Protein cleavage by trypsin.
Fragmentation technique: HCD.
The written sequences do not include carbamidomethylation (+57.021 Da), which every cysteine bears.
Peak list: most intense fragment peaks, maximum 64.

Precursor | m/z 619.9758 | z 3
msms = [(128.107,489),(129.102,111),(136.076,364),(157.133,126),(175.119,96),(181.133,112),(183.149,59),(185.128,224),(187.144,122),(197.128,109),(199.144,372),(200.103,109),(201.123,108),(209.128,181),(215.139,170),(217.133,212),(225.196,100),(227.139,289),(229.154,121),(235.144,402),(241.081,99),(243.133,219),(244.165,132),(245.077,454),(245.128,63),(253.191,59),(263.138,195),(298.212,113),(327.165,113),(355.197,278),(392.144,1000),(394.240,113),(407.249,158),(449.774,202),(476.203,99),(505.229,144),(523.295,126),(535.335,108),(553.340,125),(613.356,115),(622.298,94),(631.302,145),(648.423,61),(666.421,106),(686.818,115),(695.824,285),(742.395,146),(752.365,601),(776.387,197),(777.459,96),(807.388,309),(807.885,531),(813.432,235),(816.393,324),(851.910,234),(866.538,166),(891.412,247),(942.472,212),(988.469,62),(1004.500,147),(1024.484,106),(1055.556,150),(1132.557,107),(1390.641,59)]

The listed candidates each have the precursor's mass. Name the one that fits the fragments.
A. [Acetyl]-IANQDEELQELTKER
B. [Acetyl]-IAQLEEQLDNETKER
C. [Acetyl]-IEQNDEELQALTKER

[Acetyl]-IAQLEEQLDNETKER, option B. Matched b and y fragment ions: 4 for A, 13 for B and 2 for C.

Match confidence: 99%
What each peak is: 128.11 a1, 175.12 y1, 199.14 a2, 200.10 AQ internal, 209.13 b2-18, 215.14 LE-28 internal, 227.14 b2, 243.13 LE internal, 355.20 b3, 622.30 y10-18(2+), 631.30 y10(2+), 686.82 y11-18(2+), 695.82 y11(2+), 752.37 y12(2+), 776.39 y6, 807.39 y13-18(2+), 807.89 y13-17(2+), 816.39 y13(2+), 851.91 y14(2+), 891.41 y7, 1004.50 y8, 1132.56 y9, 1390.64 y11